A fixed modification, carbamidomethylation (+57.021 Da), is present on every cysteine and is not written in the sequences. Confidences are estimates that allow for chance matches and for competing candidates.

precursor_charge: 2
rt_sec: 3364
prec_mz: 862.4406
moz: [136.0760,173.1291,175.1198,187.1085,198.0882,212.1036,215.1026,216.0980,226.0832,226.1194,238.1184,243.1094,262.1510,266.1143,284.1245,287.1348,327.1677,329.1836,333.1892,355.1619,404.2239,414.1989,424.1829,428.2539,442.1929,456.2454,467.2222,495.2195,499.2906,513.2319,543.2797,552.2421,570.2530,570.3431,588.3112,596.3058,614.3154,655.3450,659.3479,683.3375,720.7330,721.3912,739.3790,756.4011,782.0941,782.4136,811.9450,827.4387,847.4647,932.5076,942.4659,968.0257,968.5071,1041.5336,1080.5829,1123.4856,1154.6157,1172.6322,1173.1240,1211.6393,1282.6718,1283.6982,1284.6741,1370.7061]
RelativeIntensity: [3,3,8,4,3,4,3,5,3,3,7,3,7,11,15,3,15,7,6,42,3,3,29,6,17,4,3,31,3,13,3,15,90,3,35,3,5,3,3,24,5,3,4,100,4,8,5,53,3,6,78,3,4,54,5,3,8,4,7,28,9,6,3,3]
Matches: {"[Gln->pyro-Glu]-QTAASAGLVDAPAPSAASR": 0.99}
Mods: cyclisation to pyroglutamate on the N-terminus
Chemical formula: C72H118N22O27
Calculated mass: 1722.8537 Da
Intensity explained: 85%
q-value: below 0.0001
Taxon: Mus musculus
Precursor neutral mass: 1722.867 Da
Annotated peaks: 175.1198 (y1), 187.1085 (VD-CO internal), 198.0882 (SAG-H2O internal), 215.1026 (VD internal), 216.0980 (SAG internal), 262.1510 (y2), 266.1143 (b3-H2O), 284.1245 (b3), 287.1348 (ASAG internal), 327.1677 (a4), 329.1836 (SAGL internal), 333.1892 (y3), 355.1619 (b4), 404.2239 (y4), 414.1989 (a5), 424.1829 (b5-H2O), 442.1929 (b5), 495.2195 (b6-H2O), 513.2319 (b6), 552.2421 (b7-H2O), 570.2530 (b7), 588.3112 (y6), 655.3450 (a8), 659.3479 (y7), 683.3375 (b8), 739.3790 (y8-NH3), 756.4011 (y8), 827.4387 (y9), 942.4659 (y10), 1041.5336 (y11), 1154.6157 (y12), 1211.6393 (y13), 1282.6718 (y14)

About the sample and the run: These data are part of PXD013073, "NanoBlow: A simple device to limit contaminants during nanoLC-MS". Sample from Mus musculus. Sample conditions: material: brain tryptic digest; dose: 100 ng peptide injected. The proteins were cleaved with trypsin. Instrument: Q Exactive, HCD.